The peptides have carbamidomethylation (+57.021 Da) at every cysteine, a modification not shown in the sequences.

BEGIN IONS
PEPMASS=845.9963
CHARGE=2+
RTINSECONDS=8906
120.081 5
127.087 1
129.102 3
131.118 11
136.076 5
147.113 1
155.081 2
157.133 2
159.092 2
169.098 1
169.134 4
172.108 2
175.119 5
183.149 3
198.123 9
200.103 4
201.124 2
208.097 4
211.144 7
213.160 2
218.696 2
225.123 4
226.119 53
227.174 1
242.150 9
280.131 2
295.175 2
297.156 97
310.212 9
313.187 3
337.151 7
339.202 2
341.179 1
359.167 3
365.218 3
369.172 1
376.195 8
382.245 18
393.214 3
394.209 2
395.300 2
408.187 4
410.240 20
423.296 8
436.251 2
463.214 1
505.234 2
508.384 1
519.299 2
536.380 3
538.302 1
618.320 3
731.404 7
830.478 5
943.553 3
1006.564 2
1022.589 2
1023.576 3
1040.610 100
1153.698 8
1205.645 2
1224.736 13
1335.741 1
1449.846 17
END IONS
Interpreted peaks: 175.12 is y1 +R | 376.20 is y3 +NS | 505.23 is y4 +E | 618.32 is y5 +I | 731.40 is y6 +I | 830.48 is y7 +V | 943.55 is y8 +L | 1040.61 is y9 +P | 1153.70 is y10 +I | 1224.74 is y11 +A | 1449.85 is y13 +PQ | 242.15 is b2 +LQ | 339.20 is b3 +P | 538.30 is b5 +QA | 359.17 is y3-17 | 1022.59 is y9-18 | 1023.58 is y9-17 | 1335.74 is y12-17 | 225.12 is b2-17 | 297.16 is internal PQA | 310.21 is internal PLV | 313.19 is internal QAI | 410.24 is internal PQAI | 423.30 is internal IPLV | 536.38 is internal PLVII
Leading candidate: LQPQAIPLVIIENSR (confident, 99%)
PTMs: none; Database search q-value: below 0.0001; Source protein: Potassium antiporter (rosB, B4F1P8); Protein positions: 439-453; Organism: Proteus mirabilis

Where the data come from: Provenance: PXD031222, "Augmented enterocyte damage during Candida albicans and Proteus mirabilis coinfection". The study's record names Candida albicans and Proteus mirabilis HI4320. Experimental condition: strain: HI4320; medium: KBM cell culture medium; treatment: none (unconditioned medium); time: 5 h. Cleavage enzyme: trypsin. Instrument = Q Exactive HF.